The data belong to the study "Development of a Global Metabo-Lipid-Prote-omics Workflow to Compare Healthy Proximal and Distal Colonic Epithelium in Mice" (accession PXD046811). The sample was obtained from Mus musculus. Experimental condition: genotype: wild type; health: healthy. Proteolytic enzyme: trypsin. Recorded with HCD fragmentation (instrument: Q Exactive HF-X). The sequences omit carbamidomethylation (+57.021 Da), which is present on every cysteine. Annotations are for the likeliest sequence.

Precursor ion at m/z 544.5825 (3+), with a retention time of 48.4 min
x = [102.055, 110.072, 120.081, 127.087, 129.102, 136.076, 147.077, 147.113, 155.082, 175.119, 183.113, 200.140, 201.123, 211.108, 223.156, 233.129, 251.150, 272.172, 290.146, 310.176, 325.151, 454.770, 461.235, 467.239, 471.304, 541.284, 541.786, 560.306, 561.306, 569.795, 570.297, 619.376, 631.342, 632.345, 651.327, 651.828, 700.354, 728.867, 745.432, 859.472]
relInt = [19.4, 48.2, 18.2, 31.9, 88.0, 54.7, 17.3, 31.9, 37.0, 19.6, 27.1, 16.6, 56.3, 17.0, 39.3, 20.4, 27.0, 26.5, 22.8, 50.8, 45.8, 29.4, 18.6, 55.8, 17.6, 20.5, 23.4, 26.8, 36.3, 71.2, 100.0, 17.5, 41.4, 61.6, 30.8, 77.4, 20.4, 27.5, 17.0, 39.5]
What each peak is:
- y(1), 147.113
- y(2), 310.176
- b(2), 251.150
- y(1)-H2O, 129.102
- y(2)-NH3++, 147.077
- a(2), 223.156
- imm H, 110.072
- imm F, 120.081
- imm Y, 136.076
What it could be:
  HIGYDDSSKGFDYK - 60%
  something else - 40%
Measured neutral mass: 1630.726 Da